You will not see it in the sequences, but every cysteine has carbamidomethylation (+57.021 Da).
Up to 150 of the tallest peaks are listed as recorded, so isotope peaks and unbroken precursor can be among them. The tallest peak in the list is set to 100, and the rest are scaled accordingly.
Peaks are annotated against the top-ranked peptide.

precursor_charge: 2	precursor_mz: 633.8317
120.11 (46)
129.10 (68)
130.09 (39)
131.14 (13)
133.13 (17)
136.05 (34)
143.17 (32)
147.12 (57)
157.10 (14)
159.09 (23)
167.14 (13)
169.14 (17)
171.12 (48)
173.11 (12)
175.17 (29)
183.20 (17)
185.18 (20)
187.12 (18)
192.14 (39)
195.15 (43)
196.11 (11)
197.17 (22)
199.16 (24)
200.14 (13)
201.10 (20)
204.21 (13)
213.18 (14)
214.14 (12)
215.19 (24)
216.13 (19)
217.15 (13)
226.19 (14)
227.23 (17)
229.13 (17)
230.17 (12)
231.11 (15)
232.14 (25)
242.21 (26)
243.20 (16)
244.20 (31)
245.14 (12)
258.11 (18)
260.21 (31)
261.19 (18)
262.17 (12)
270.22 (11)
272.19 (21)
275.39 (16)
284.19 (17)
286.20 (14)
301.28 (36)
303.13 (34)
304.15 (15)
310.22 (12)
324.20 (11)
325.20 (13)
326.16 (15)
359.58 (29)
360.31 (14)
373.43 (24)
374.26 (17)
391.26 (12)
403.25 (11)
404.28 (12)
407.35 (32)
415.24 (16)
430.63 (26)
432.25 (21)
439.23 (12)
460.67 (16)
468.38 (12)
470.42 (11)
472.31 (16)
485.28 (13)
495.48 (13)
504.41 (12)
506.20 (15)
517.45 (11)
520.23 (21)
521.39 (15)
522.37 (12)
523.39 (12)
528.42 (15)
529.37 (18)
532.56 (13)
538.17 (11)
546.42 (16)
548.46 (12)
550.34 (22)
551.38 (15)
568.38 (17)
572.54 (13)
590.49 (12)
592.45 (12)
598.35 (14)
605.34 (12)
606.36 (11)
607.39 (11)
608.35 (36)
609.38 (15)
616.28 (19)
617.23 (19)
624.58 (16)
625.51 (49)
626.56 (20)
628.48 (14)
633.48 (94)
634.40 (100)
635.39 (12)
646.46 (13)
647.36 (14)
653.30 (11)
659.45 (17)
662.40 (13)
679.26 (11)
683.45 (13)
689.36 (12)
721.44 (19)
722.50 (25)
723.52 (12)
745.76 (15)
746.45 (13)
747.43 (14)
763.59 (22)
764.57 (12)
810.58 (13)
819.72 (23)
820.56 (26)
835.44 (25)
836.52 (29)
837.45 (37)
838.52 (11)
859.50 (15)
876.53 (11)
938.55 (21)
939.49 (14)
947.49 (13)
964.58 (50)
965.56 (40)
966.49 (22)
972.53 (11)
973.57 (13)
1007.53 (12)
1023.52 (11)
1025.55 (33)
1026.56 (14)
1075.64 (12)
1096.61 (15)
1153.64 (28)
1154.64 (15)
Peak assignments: y1 = 147.12; y2 = 260.21; y3 = 407.35; y4 = 520.23; y6 = 722.50; y7 = 837.45; y8 = 938.55; y9 = 1025.55; y10 = 1096.61; y11 = 1153.64; b2 = 171.12; b3 = 242.21; b8 = 747.43; b10 = 1007.53; y1-18 = 129.10; a2 = 143.17; immonium F = 120.11; y6+i = 723.52; y7+i = 838.52; y8+i = 939.49; y9+i = 1026.56; y11+i = 1154.64
Candidate peptides:
  LGASTDSDIFIK (very strong, 99%)
PTMs: none
Bond coverage: 10 of 11
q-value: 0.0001
Protein match: PLAT domain-containing protein (A0A913XBJ7)
Order taken from the database: S7-D8

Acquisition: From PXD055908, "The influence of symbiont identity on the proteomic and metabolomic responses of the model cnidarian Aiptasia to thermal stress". Derived from Exaiptasia diaphana. Recorded for this sample: material: host tissue fraction (symbionts removed). Protein cleavage by trypsin. Fragment spectra were generated by HCD and measured on Orbitrap Fusion Lumos. Fragment masses are of low resolution, good to about 0.5 m/z.